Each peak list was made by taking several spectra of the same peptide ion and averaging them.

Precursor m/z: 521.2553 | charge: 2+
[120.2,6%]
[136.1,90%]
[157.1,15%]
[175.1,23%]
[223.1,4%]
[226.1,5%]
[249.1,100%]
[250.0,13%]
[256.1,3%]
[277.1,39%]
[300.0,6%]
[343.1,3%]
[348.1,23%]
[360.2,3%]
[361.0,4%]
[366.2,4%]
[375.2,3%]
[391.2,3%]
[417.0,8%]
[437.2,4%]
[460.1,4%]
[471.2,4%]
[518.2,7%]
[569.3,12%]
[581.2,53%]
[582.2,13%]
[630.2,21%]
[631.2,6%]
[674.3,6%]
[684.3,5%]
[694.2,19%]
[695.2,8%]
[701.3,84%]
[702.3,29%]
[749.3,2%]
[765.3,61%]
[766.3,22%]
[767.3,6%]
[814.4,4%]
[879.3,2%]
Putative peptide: YIAIGSM(ox)DR
Probability correct: 0.99
Runners-up: none close
PTMs: oxidation on M7
Molecular formula: C44H72N12O15S
Cleavages seen: 6 of 8
Order not fixed by the main ion series: Y1-I2, M7-D8
Annotation: y1-H2O+ = 157.1 | y1+ = 175.1 | a2+ = 249.1 | b2+ = 277.1 | b3+ = 348.1 | y3+ = 437.2 | b5+ = 518.2 | y5+ = 581.2 | y5+ isotope = 582.2 | y6+ = 694.2 | y6+ isotope = 695.2 | y7+ = 765.3 | y7+ isotope = 766.3

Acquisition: Taxonomy: Zea mays. Peptide fragmentation: HCD. Fragment m/z values are accurate only to about 0.5.